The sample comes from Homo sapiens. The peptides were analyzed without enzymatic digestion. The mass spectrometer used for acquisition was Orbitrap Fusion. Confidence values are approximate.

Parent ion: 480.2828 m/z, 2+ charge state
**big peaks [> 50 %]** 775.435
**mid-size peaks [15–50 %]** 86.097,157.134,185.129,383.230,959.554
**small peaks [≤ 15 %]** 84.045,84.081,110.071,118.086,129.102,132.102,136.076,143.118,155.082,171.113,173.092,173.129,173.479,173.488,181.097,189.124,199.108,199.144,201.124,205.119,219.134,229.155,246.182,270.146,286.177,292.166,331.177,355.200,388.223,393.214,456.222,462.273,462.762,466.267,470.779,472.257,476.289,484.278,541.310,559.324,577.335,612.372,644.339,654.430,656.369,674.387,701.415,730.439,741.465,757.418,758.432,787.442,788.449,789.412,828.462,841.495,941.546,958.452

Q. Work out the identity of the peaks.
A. 132.10 y1, 189.12 y2, 286.18 y3, 383.23 y4, 484.28 y5, 612.37 y6, 775.44 y7, 388.22 y7++, 185.13 b2, 476.29 b4, 577.34 b5, 674.39 b6, 828.46 b8, 171.11 y2-H2O, 466.27 y5-H2O, 559.32 b5-H2O, 157.13 a2, 959.55 p, 155.08 internal PG, 181.10 internal TP-H2O, 199.11 internal TP, 292.17 internal YK, 393.21 internal YKT, 84.08 immonium K-NH3, 86.10 immonium L/I, 136.08 immonium Y

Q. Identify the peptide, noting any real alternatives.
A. AIYKTPPGI [99%]

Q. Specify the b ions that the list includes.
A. b2, b4, b5, b6 and b8.

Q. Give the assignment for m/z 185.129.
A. Identity of m/z 185.129: b2 - the first 2 residues (AI), charge 1+.

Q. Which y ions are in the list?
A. y1, y2, y3, y4, y5, y6 and y7.

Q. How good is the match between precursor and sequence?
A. The m/z should be 480.2817 in theory, so the error is +2.4 ppm.